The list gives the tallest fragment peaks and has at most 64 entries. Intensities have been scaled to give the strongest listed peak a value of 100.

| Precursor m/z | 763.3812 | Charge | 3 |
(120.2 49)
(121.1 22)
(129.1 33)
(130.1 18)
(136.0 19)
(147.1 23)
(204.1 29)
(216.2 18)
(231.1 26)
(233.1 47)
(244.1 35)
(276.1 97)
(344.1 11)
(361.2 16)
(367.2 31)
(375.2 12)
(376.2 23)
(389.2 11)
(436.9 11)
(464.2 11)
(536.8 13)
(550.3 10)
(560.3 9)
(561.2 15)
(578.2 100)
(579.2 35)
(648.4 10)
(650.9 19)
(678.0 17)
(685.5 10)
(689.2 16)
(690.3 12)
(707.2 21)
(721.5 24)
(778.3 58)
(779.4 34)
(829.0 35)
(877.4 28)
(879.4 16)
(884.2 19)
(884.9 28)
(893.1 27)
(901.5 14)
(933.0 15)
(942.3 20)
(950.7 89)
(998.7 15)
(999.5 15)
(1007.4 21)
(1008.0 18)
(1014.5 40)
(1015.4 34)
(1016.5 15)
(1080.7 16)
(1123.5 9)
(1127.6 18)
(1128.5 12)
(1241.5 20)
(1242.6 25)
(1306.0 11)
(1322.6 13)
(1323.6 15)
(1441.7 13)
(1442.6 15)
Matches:
#1 GAFIDQSQSLNIHVAEPNYGK | 0.99
Elemental formula: C101H154N28O33
Calculated monoisotopic mass: 2287.1233 Da
Bonds covered: 17 of 20
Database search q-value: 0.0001
Order not fixed by the main ion series: G1-A2, S7-Q8, P17-N18
Matched peaks:
(120.2 49) <Imm-F>
(121.1 22) <?>
(129.1 33) <b2>
(130.1 18) <?>
(136.0 19) <Imm-Y>
(147.1 23) <y1>
(204.1 29) <y2>
(216.2 18) <?>
(231.1 26) <?>
(233.1 47) <?>
(244.1 35) <?>
(276.1 97) <b3>
(344.1 11) <?>
(361.2 16) <a4>
(367.2 31) <y3>
(375.2 12) <?>
(376.2 23) <?>
(389.2 11) <b4>
(436.9 11) <?>
(464.2 11) <y4-17>
(536.8 13) <?>
(550.3 10) <?>
(560.3 9) <y5-18>
(561.2 15) <y5-17>
(578.2 100) <y5>
(579.2 35) <y5 M+1>
(648.4 10) <?>
(650.9 19) <?>
(678.0 17) <y12^2>
(685.5 10) <?>
(689.2 16) <?>
(690.3 12) <?>
(707.2 21) <y6>
(721.5 24) <y13^2>
(778.3 58) <y7>
(779.4 34) <y7 M+1>
(829.0 35) <y15^2>
(877.4 28) <y8>
(879.4 16) <?>
(884.2 19) <?>
(884.9 28) <?>
(893.1 27) <y16^2>
(901.5 14) <?>
(933.0 15) <?>
(942.3 20) <?>
(950.7 89) <y17^2>
(998.7 15) <?>
(999.5 15) <?>
(1007.4 21) <y18^2>
(1008.0 18) <?>
(1014.5 40) <y9>
(1015.4 34) <?>
(1016.5 15) <?>
(1080.7 16) <y19^2>
(1123.5 9) <?>
(1127.6 18) <y10>
(1128.5 12) <y10 M+1>
(1241.5 20) <y11>
(1242.6 25) <?>
(1306.0 11) <?>
(1322.6 13) <?>
(1323.6 15) <?>
(1441.7 13) <y13>
(1442.6 15) <y13 M+1>

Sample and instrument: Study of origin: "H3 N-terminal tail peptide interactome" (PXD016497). Species sampled: Xenopus laevis. Sample details: material: egg extract; extract: biotinylated H3.3 N-terminal tail peptide pull-down, streptavidin beads. The protease here was trypsin. Instrument: Orbitrap Fusion (fragmentation by HCD). Fragment tolerance: 0.5 m/z.